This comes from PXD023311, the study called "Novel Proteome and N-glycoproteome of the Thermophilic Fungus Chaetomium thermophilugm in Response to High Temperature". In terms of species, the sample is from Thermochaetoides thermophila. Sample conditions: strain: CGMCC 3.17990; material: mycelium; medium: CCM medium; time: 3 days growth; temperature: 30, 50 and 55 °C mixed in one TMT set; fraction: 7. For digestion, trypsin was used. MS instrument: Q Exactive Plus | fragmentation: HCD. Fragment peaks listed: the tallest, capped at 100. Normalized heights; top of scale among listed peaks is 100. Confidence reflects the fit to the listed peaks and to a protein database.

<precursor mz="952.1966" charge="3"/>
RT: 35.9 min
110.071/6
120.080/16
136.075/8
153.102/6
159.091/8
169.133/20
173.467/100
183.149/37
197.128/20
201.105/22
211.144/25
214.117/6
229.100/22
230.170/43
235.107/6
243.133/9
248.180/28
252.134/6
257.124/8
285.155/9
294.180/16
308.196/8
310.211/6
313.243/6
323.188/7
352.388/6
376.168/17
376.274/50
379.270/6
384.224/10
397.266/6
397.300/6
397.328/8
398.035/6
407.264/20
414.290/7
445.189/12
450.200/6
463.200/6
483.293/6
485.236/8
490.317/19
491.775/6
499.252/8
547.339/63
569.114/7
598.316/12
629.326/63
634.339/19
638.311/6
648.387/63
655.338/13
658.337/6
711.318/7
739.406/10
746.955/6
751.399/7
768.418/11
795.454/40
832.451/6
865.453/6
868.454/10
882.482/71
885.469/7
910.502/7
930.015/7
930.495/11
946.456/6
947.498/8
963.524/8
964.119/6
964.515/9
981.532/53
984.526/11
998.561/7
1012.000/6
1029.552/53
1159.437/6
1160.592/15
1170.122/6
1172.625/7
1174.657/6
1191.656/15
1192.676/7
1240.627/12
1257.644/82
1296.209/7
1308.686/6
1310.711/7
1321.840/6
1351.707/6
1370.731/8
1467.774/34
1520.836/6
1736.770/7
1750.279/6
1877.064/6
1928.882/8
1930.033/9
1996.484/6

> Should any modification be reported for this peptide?
Yes, modified as follows: a TMT 6/10/11-plex tag on K25.

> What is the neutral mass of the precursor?
(m/z − 1.00728) × 3 = 2853.568 Da.

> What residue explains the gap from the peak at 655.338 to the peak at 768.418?
Subtraction gives 113.080, which matches the residue mass of leucine or isoleucine (L/I) (113.084).

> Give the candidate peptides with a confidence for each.
IEAGQVGINVPIPVPLPMFSFTGNK(tmt) (high)

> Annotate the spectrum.
120.080 -> imm. F, 169.133 -> internal VP-CO, 183.149 -> internal PI-CO, 197.128 -> internal VP, 201.105 -> internal PM-CO, 211.144 -> internal PI, 214.117 -> internal NV, 229.100 -> internal PM, 230.170 -> intact tag, 235.107 -> internal FS, 243.133 -> b2+, 257.124 -> internal AGQ, 285.155 -> internal GQV, 294.180 -> internal PVP, 308.196 -> internal PIP, 310.211 -> internal VPI, 376.168 -> internal PMF, 376.274 -> y1+, 384.224 -> internal VGIN, 407.264 -> internal VPIP, 463.200 -> internal PMFS, 490.317 -> y2+, 499.252 -> b5+, 547.339 -> y3+, 598.316 -> b6+, 629.326 -> y9++, 638.311 -> b7-NH3+, 648.387 -> y4+, 655.338 -> b7+, 711.318 -> internal PMFSFT, 751.399 -> b8-NH3+, 768.418 -> b8+, 795.454 -> y5+, 832.451 -> y13++, 963.524 -> b10-H2O+, 964.515 -> b10-NH3+, 981.532 -> b10+, 1029.552 -> y7+, 1160.592 -> y8+, 1240.627 -> y9-NH3+, 1257.644 -> y9+, 1370.731 -> y10+, 1467.774 -> y11+

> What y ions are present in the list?
y1, y2, y3, y4, y5, y7, y8, y9, y10, y11 and y13.